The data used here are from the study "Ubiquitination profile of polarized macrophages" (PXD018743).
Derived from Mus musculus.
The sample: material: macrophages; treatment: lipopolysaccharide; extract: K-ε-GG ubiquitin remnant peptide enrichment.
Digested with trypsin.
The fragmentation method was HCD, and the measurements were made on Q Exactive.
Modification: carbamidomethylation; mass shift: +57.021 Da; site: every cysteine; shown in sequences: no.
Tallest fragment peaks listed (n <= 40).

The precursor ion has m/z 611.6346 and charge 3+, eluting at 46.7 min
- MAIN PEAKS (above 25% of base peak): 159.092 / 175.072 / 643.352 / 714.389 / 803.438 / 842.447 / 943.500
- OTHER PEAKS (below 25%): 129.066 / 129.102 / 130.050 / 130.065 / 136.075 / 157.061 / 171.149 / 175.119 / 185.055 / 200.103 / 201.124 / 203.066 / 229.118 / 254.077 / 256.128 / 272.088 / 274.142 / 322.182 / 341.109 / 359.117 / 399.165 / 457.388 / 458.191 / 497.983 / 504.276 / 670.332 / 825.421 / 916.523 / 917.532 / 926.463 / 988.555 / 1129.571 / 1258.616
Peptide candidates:
* DSSSVVEWTQAPK[GG]ER, probability 0.90
Modifications: a diglycine remnant of ubiquitin on K13
Backbone bonds with an ion: 8 of 14
Residues the ladder does not order: D1-S2, S3-V6, P12-E14
Fragment assignments:
| m/z | ion |
|---|---|
| 159.092 | imm(W) |
| 175.072 | a2 |
| 175.119 | y1 |
| 185.055 | b2-H2O |
| 200.103 | internal-QA |
| 201.124 | internal-VE-CO |
| 203.066 | b2 |
| 229.118 | internal-VE |
| 272.088 | b3-H2O |
| 322.182 | y4^2+ |
| 359.117 | b4-H2O |
| 458.191 | b5-H2O |
| 643.352 | y4 |
| 714.389 | y5 |
| 825.421 | y6-NH3 |
| 842.447 | y6 |
| 926.463 | y7-NH3 |
| 943.500 | y7 |
| 1129.571 | y8 |
| 1258.616 | y9 |